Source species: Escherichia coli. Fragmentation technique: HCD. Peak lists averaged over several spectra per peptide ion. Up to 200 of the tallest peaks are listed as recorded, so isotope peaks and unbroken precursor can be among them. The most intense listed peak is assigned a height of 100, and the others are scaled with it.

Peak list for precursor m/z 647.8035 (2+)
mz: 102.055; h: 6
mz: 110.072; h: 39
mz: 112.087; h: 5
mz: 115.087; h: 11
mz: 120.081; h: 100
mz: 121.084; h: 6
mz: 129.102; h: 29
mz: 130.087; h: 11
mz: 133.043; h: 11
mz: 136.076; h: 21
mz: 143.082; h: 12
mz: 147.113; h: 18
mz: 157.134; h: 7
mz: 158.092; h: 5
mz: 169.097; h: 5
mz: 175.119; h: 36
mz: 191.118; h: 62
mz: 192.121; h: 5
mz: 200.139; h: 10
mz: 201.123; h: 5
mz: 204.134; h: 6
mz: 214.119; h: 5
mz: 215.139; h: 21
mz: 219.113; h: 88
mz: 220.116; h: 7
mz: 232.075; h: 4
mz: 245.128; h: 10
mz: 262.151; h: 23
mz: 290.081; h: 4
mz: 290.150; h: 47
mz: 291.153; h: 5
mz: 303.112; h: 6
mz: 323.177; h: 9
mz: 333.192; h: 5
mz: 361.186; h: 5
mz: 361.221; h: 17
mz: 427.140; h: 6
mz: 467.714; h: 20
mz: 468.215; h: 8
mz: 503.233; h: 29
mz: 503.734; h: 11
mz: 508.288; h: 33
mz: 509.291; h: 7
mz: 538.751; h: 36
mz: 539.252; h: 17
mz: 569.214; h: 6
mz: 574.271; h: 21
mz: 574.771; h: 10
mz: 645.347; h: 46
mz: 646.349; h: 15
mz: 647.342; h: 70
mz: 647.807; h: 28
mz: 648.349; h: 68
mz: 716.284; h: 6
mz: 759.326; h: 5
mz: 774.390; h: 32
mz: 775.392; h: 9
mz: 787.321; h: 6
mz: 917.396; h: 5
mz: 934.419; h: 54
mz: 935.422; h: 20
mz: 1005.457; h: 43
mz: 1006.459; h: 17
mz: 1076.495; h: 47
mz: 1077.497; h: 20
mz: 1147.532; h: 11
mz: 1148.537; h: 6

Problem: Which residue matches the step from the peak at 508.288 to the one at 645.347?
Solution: Subtraction gives 137.059, which matches the residue mass of histidine (H) (137.059).

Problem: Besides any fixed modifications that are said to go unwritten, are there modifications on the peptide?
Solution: Yes, specifically carbamidomethylation on C5.

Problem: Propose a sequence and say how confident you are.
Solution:
* FAAAC[+57.0215]EHFVSR: 99%

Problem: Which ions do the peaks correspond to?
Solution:
mz,ion
175.12,y1
262.15,y2
361.22,y3
508.29,y4
645.35,y5
323.18,y5^2
774.39,y6
1005.46,y8
503.23,y8^2
1076.50,y9
538.75,y9^2
1147.53,y10
574.27,y10^2
219.11,b2
290.15,b3
361.19,b4
787.32,b7
158.09,y1-NH3
245.13,y2-NH3
917.40,y7-NH3
191.12,a2
333.19,a4
759.33,a7
647.81,precursor^2
115.09,int(AA-CO)
143.08,int(AA)
214.12,int(AAA)
232.08,int(AC[+57.0215])
290.08,int(C[+57.0215]E)
303.11,int(AAC[+57.0215])
427.14,int(C[+57.0215]EH)
102.06,imm. E
110.07,imm. H
112.09,imm. R-NH3
120.08,imm. F
133.04,imm. C(cam)
121.08,imm. F 13C
192.12,a2 13C
220.12,b2 13C
291.15,b3 13C
503.73,y8^2 13C
509.29,y4 13C
539.25,y9^2 13C
574.77,y10^2 13C
646.35,y5 13C
775.39,y6 13C
1006.46,y8 13C
1077.50,y9 13C
1148.54,y10 13C

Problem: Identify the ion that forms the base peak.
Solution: m/z 120.081 is imm. F: the immonium ion of phenylalanine.

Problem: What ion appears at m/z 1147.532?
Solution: The peak at m/z 1147.532 is the ion y10, which here means the last 10 residues (AAACEHFVSR), charge 1+.